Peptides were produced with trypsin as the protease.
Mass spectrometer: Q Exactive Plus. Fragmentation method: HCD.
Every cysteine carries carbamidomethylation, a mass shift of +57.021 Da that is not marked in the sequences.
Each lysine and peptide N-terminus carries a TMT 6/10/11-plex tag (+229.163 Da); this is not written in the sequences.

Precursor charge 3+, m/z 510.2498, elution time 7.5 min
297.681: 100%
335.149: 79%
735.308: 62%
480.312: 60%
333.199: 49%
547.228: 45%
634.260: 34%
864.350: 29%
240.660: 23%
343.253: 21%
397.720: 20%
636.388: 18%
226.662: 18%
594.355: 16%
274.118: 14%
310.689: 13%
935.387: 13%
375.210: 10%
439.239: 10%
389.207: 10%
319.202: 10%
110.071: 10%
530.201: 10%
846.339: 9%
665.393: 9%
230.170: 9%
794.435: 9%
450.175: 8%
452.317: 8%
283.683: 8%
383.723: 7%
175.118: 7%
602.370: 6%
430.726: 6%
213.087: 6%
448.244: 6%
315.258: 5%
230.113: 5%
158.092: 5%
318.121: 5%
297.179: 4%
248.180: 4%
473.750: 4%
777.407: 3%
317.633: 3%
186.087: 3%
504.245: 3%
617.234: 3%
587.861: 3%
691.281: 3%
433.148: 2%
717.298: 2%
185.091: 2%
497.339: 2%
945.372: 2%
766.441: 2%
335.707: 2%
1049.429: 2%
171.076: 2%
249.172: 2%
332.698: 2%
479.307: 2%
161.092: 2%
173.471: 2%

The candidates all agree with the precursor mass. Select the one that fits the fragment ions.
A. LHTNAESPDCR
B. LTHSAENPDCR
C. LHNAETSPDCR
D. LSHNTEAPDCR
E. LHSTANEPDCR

Selected: C, LHNAETSPDCR. Looking at matched b and y ions, we get 14 for A, 6 for B, 21 for C, 6 for D and 9 for E.

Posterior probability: 0.99
Peak assignments:
  110.071 Imm-H
  158.092 y1-NH3
  175.118 y1
  185.091 int(SP)
  186.087 int(NA)
  213.087 int(PD)
  230.170 whole tag
  240.660 b2 2+
  274.118 y4 2+
  297.681 b3 2+
  315.258 a1
  317.633 y5 2+
  318.121 y2-NH3
  333.199 b4 2+
  335.149 y2
  343.253 b1
  389.207 b5-NH3 2+
  397.720 b5 2+
  433.148 y3-NH3
  439.239 b6-H2O 2+
  448.244 b6 2+
  450.175 y3
  452.317 a2
  480.312 b2
  504.245 parent-H2O 3+
  530.201 y4-NH3
  547.228 y4
  594.355 b3
  617.234 y5-NH3
  634.260 y5
  665.393 b4
  717.298 y6-H2O
  735.308 y6
  766.441 a5
  777.407 b5-NH3
  794.435 b5
  846.339 y7-H2O
  864.350 y7
  935.387 y8
  1049.429 y9